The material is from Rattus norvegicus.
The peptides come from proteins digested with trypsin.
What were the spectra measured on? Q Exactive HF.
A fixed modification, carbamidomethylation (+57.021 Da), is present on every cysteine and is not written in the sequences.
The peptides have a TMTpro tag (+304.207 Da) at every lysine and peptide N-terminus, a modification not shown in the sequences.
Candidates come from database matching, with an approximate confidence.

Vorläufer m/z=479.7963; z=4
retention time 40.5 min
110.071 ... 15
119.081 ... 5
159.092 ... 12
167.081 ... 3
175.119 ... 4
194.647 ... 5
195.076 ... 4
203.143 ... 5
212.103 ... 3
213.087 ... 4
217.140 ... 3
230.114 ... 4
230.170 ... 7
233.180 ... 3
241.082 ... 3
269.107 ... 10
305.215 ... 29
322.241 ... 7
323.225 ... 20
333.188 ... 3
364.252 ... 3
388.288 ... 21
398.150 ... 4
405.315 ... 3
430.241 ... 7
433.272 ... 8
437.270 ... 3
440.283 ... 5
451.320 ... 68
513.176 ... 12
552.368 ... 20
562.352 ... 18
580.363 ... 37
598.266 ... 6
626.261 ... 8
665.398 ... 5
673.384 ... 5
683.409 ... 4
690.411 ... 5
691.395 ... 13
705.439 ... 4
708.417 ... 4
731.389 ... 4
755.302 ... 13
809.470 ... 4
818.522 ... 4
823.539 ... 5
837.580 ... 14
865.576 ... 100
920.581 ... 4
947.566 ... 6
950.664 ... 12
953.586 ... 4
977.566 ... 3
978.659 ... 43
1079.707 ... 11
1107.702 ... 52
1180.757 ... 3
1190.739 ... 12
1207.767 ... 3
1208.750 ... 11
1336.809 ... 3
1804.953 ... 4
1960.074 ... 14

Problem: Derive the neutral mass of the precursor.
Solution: From (m/z − 1.00728) × 4 we get 1915.156 Da.

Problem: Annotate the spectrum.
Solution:
- b2, 865.576
- y1, 451.320
- b4, 1107.702
- b3, 978.659
- y2, 580.363
- tag ion, 305.215
- y2-H2O, 562.352
- a2, 837.580
- y3-NH3, 691.395
- a3, 950.664
- b5-H2O, 1190.739
- a4, 1079.707
- b5, 1208.750
- b1, 433.272
- y3-H2O, 690.411
- int. TQ, 230.114
- y3, 708.417
- y4, 809.470
- a5, 1180.757
- int. TQ-H2O, 212.103
- b6, 1336.809

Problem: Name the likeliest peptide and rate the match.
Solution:
1) QKLETQEK (very high, 99%)